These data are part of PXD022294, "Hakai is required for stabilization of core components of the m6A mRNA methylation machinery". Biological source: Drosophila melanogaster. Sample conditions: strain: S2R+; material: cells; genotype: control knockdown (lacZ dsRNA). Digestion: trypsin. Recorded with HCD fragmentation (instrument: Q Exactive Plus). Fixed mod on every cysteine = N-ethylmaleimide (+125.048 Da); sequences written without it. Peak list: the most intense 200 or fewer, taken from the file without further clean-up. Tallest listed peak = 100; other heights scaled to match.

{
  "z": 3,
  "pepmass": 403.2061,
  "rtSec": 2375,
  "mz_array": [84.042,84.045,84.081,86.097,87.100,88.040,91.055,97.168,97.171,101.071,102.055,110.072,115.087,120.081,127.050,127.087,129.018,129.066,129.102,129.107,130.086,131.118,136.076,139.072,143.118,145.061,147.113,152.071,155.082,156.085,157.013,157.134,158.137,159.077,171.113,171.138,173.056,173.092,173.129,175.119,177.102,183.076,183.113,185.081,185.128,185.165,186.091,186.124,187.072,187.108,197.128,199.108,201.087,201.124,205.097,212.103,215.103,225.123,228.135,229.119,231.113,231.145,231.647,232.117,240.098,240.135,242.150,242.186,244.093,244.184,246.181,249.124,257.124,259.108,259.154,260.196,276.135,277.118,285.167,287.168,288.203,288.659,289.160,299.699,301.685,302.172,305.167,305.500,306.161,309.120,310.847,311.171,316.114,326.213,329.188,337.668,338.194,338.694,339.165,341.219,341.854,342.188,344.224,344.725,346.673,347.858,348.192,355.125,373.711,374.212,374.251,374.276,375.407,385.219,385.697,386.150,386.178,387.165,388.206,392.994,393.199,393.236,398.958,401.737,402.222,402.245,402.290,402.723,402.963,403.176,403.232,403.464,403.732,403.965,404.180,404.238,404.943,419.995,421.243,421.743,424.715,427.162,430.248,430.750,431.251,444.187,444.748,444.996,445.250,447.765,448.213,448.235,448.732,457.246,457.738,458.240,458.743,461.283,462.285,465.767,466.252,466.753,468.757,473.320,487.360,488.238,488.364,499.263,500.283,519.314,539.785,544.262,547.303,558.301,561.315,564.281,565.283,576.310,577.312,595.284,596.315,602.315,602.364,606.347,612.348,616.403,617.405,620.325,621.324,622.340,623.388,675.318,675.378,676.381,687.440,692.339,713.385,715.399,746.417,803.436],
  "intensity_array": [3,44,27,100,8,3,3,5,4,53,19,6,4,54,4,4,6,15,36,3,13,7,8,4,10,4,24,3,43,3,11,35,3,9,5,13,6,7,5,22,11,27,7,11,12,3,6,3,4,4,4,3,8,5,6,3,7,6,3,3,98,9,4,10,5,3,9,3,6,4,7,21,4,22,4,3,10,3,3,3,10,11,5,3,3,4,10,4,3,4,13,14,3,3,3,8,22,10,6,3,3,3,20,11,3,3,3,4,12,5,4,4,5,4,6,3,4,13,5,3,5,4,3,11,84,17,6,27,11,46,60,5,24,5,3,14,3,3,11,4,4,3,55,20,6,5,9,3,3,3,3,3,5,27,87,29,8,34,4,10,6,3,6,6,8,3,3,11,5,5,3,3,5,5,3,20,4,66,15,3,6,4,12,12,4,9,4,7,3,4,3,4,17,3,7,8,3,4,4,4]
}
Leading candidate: EFQGAVDSARK
ID confidence: 0.99
Modifications: none
Elemental formula: C51H82N16O18
Matched intensity: 34%
Backbone bonds with an ion: 9 of 10
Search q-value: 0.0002
From protein: Clathrin heavy chain (Chc, P29742)
Position in protein: 1237-1247
Species: Drosophila melanogaster
Stretches of unproven order: A9-R10
Interpreted peaks:
147.113 → y1
374.251 → y3
461.283 → y4
231.145 → y4 2+
576.310 → y5
288.659 → y5 2+
675.378 → y6
338.194 → y6 2+
746.417 → y7
373.711 → y7 2+
803.436 → y8
466.252 → y9 2+
311.171 → y9 3+
539.785 → y10 2+
277.118 → b2
129.102 → y1-H2O
130.086 → y1-NH3
558.301 → y5-H2O
329.188 → y6-H2O 2+
457.246 → y9-H2O 2+
457.738 → y9-NH3 2+
259.108 → b2-H2O
387.165 → b3-H2O
444.187 → b4-H2O
102.055 → a1
249.124 → a2
228.135 → int. GAV
257.124 → int. QGA
84.045 → E-H2O immonium
84.081 → K-NH3 immonium
88.040 → D immonium
101.071 → Q immonium
120.081 → F immonium
231.647 → y4 2+ M+1
289.160 → y5 2+ M+1
338.694 → y6 2+ M+1
374.212 → y7 2+ M+1
458.240 → y9-NH3 2+ M+1
458.743 → y9-NH3 2+ M+2
462.285 → y4 M+1
466.753 → y9 2+ M+1
577.312 → y5 M+1
676.381 → y6 M+1